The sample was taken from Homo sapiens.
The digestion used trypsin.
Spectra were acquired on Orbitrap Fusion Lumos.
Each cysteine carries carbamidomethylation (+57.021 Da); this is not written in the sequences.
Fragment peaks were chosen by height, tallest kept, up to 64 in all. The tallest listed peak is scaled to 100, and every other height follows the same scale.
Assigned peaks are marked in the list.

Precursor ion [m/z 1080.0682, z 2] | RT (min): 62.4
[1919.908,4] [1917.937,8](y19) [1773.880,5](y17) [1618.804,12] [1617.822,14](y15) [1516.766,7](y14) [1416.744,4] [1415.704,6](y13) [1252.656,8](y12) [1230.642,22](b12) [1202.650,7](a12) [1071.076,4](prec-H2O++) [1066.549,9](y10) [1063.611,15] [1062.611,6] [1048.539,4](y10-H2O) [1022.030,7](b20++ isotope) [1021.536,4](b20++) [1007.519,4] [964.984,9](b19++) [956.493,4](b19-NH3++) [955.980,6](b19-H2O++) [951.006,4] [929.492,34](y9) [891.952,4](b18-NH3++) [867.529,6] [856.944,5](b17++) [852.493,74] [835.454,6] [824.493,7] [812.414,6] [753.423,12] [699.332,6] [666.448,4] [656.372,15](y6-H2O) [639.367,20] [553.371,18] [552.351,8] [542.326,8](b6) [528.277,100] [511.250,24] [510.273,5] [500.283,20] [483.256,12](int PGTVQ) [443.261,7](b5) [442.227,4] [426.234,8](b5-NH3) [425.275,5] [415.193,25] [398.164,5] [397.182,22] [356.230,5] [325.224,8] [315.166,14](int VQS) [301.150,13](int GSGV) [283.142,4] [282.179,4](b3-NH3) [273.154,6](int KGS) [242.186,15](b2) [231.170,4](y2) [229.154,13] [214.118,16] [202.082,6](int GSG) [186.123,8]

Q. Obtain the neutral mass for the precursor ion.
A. Multiplying (m/z − 1.00728) by 2 gives a neutral mass of 2158.122 Da.

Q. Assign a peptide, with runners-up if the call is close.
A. LKGSGVTTYSVHPGTVQSELV, 99%

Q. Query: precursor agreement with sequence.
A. The m/z calculates to 1080.0708, so the error is -2.4 ppm.

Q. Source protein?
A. Retinol dehydrogenase 11 (RDH11, Q8TC12), residues 220 to 240.

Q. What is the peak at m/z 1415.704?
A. m/z 1415.704: y13, the last 13 residues (YSVHPGTVQSELV), charge 1+.

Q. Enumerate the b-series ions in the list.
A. b2, b5, b6, b12, b17, b19 and b20.